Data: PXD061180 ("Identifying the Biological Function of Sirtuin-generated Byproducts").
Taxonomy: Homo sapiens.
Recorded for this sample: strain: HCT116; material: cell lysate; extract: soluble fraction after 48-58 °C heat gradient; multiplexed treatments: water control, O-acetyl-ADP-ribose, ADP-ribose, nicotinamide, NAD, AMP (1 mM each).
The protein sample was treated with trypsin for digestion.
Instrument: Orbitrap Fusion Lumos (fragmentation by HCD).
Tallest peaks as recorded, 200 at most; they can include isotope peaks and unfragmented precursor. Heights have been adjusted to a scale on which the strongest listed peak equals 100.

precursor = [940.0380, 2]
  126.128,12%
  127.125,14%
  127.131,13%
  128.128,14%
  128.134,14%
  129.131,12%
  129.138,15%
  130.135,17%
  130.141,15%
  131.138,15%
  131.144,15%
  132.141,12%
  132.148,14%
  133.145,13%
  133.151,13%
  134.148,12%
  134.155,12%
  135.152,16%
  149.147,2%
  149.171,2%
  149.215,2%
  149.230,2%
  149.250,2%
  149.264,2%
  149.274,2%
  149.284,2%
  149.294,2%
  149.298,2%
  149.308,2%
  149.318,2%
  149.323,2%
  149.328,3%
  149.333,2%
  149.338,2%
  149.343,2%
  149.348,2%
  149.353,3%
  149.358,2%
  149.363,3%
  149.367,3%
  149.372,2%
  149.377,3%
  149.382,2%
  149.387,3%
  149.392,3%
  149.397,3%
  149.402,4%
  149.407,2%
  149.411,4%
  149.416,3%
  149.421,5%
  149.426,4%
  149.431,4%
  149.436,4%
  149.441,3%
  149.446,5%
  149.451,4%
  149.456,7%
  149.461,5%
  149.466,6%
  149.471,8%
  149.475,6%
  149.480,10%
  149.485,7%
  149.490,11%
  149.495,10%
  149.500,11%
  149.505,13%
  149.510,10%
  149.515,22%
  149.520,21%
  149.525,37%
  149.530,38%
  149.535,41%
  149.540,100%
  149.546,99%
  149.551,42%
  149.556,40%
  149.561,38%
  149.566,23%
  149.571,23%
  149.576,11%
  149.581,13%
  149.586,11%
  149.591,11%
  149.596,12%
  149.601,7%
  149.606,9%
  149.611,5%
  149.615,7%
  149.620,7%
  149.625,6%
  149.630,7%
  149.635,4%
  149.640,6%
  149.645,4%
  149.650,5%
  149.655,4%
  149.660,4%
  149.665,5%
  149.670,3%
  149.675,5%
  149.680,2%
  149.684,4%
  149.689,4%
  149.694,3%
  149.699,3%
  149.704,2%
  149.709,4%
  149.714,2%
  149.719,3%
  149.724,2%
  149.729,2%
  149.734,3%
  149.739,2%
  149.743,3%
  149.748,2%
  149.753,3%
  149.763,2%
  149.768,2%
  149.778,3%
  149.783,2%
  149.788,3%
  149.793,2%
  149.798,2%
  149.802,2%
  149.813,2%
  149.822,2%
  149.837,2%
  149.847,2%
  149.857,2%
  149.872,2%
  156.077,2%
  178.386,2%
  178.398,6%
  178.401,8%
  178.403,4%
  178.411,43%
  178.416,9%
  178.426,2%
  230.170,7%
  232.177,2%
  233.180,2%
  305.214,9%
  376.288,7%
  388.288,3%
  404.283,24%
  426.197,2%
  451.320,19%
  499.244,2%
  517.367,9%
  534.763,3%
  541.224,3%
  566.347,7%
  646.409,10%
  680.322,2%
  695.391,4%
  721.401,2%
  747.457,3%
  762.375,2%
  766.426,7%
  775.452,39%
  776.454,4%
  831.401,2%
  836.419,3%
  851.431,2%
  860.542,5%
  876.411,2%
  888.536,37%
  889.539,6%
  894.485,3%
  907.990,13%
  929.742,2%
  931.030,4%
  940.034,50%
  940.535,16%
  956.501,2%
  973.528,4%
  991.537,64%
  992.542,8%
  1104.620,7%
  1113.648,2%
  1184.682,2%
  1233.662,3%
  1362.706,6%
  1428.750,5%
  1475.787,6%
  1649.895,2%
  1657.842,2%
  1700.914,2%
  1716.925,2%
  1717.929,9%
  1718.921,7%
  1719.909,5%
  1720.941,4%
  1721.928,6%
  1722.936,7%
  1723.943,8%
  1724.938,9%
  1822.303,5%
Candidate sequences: {"[+304.2071]-VIEEIPQAEDK[+304.2071]": 0.99}
Theoretical neutral mass: 1878.0595 Da | Precursor mass error: +1.0 ppm | Cleavages seen: 10 of 10 | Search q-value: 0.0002 | Protein match: Tumor necrosis factor receptor superfamily member 21 (TNFRSF21, O75509) | Position in protein: 614-624 | Organism: Homo sapiens | Order taken from the database: none
Peak annotations: 126.13 (reporter), 127.13 (reporter), 127.13 (reporter), 128.13 (reporter), 128.13 (reporter), 129.13 (reporter), 129.14 (reporter), 130.14 (reporter), 130.14 (reporter), 131.14 (reporter), 131.14 (reporter), 132.14 (reporter), 132.15 (reporter), 133.15 (reporter), 133.15 (reporter), 134.15 (reporter), 134.16 (reporter), 135.15 (reporter), 305.21 (intact tag), 376.29 (a_1), 404.28 (b_1), 426.20 (int(PQAE)), 451.32 (y_1), 517.37 (b_2), 541.22 (int(PQAED)), 566.35 (y_2), 646.41 (b_3), 695.39 (y_3), 747.46 (a_4), 766.43 (y_4), 775.45 (b_4), 776.45 (b_4 13C), 860.54 (a_5), 888.54 (b_5), 889.54 (b_5 13C), 894.49 (y_5), 931.03 (prec-H2O++), 940.03 (prec++), 940.54 (prec++ 13C), 973.53 (y_6-H2O), 991.54 (y_6), 992.54 (y_6 13C), 1104.62 (y_7), 1113.65 (b_7), 1184.68 (b_8), 1233.66 (y_8), 1362.71 (y_9), 1428.75 (b_10), 1475.79 (y_10)